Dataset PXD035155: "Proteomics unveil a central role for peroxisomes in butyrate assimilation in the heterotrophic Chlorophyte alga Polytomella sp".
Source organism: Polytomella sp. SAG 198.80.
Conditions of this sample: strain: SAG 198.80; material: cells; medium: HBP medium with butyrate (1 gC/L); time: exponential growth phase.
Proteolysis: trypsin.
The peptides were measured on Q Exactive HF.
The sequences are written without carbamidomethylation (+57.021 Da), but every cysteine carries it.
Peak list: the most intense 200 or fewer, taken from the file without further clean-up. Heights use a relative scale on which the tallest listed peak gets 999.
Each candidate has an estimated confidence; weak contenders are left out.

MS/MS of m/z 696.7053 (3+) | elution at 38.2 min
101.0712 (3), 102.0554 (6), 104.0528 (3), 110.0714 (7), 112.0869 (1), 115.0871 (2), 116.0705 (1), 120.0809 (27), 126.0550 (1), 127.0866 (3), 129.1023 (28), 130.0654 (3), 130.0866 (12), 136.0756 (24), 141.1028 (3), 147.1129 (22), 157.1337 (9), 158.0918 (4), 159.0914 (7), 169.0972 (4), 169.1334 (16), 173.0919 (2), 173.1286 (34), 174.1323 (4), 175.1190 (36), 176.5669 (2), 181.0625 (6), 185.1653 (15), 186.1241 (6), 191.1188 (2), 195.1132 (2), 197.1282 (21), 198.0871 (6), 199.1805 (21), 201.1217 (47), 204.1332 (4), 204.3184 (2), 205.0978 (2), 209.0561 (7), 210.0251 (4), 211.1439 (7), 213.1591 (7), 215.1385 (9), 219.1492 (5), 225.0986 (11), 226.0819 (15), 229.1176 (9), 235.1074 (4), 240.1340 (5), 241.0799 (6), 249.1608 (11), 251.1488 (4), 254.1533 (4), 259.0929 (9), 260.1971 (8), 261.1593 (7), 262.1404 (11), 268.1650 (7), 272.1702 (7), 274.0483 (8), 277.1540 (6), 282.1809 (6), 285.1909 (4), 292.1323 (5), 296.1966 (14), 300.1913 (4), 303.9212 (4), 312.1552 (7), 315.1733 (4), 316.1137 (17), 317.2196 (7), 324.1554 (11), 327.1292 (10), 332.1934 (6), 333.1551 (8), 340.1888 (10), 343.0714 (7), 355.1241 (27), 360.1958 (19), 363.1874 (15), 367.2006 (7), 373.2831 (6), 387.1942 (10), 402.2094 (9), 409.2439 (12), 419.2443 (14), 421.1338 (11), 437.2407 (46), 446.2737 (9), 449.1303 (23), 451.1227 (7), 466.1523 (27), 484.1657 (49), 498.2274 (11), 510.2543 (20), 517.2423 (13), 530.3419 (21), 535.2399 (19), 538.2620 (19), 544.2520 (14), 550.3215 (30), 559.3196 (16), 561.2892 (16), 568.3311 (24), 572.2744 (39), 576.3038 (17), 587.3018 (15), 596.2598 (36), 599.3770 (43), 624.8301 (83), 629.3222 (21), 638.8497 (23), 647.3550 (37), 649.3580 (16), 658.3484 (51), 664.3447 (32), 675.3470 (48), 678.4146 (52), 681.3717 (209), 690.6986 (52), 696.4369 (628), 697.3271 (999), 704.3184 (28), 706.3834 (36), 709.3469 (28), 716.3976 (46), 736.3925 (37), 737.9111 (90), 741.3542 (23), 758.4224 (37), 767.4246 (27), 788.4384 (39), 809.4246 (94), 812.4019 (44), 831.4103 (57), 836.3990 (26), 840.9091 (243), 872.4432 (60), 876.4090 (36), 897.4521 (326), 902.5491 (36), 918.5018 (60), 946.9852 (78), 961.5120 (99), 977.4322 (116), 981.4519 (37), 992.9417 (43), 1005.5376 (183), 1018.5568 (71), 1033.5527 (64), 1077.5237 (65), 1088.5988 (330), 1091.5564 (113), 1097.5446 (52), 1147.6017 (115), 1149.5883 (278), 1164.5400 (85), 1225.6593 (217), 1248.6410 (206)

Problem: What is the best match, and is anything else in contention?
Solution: QNEELLLTEGVRPVFTDK 0.99

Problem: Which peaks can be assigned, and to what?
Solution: 681.3717 y12++, 1248.6410 y11, 1147.6017 y10, 737.9111 y13++, 624.8301 y11++, 1018.5568 y9, 690.6986 precursor-H2O+++, 484.1657 b4-NH3, 706.3834 y6, 596.2598 b5-H2O, 709.3469 b6-H2O, 129.1023 y1-H2O, 120.0809 immonium F, 355.1241 b3-NH3, 147.1129 y1, 510.2543 y4, 226.0819 b2-NH3, 363.1874 y3, 130.0866 y1-NH3, 262.1404 y2, 225.0986 b2-H2O, 102.0554 immonium E, 101.0712 a1, 173.0919 y3-H2O++, 112.0869 immonium R-NH3

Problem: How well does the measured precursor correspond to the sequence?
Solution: Taking 696.7039 as the calculated m/z, the error equals +2.0 ppm.

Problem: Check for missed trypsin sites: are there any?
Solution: No, none.

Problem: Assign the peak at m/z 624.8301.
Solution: The ion y11++ accounts for m/z 624.8301: the last 11 residues (TEGVRPVFTDK), charge 2+.

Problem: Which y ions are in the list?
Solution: y1, y2, y3, y4, y6, y9, y10, y11, y12 and y13.